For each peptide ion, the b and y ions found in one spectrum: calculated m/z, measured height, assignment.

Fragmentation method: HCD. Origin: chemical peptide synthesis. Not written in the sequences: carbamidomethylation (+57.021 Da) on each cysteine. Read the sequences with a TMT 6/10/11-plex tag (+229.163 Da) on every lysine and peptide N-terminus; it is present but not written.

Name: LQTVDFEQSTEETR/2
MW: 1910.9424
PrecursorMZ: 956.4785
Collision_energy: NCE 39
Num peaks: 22
175.119 53 y1
276.167 97 y2
343.254 89 b1
405.209 27 y3
471.313 77 b2
534.252 9 y4
572.361 51 b3
635.299 9 y5
671.429 26 b4
722.332 14 y6
786.456 100 b5
850.390 31 y7
933.524 33 b6
979.433 12 y8
1062.567 39 b7
1126.501 87 y9
1190.625 15 b8
1241.528 32 y10
1340.596 17 y11
1441.644 21 y12
1507.748 5 b11
1569.703 16 y13

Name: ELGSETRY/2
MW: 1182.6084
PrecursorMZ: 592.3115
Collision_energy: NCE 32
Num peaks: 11
182.081 14 y1
359.213 28 b1
439.230 80 y3
472.297 14 b2
501.775 40 b7²⁺
529.318 13 b3
616.350 26 b4
712.326 14 y6
745.393 100 b5
825.410 28 y7
846.441 16 b6

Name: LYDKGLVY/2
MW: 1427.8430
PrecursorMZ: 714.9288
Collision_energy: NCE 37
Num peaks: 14
182.081 3 y1
281.150 4 y2
343.254 45 b1
489.805 14 b4²⁺
506.318 17 b2
518.316 47 b5²⁺
574.858 100 b6²⁺
621.345 90 b3
624.392 61 b7²⁺
808.513 59 y5
923.540 16 y6
1035.624 4 b5
1086.603 28 y7
1148.708 3 b6

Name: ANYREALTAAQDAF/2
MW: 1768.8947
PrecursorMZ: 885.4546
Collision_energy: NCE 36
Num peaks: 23
166.086 12 y1
237.123 4 y2
301.207 5 b1
415.250 3 b2
480.209 1 y4
524.293 5 b7²⁺
574.817 12 b8²⁺
578.314 2 b3
610.335 18 b9²⁺
645.854 17 b10²⁺
709.883 18 b11²⁺
734.415 2 b4
767.397 100 b12²⁺
802.915 10 b13²⁺
863.457 3 b5
934.494 2 b6
1047.578 2 b7
1148.626 2 b8
1219.663 3 b9
1290.700 4 b10
1418.759 1 b11
1469.702 1 y13
1533.786 2 b12